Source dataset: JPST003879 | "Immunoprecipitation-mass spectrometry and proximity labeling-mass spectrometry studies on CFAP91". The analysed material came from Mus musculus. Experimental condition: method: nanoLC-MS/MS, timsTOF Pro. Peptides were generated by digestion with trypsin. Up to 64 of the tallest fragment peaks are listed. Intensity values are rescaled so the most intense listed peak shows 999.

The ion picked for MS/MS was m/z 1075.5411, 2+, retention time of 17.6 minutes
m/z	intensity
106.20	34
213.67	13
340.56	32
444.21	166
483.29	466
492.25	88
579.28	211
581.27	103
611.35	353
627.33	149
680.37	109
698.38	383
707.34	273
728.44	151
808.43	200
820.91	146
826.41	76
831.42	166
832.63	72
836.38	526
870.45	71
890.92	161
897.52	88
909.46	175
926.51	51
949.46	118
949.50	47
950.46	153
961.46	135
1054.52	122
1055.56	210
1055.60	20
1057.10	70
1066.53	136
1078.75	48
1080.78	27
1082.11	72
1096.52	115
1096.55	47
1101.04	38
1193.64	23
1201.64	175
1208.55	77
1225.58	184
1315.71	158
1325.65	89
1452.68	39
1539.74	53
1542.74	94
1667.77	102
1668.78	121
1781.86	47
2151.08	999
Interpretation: (cam)-LQALQSQVEFLEQSMVDK (75%)
Annotated peaks: 492.25 [y4]; 579.28 [y5]; 707.34 [y6]; 836.38 [y7]; 949.46 [y8]; 1096.55 [y9]; 1225.58 [y10]; 1452.68 [y12]; 1539.74 [y13]; 1667.77 [y14]; 483.29 [b4]; 611.35 [b5]; 698.38 [b6]; 1201.64 [b10]; 1208.55 [y10-NH3]; 680.37 [b6-H2O]; 808.43 [b7-H2O]; 1066.53 [precursor-H2O++]; 444.21 [SQVE internal]; 1668.78 [y14 iso1]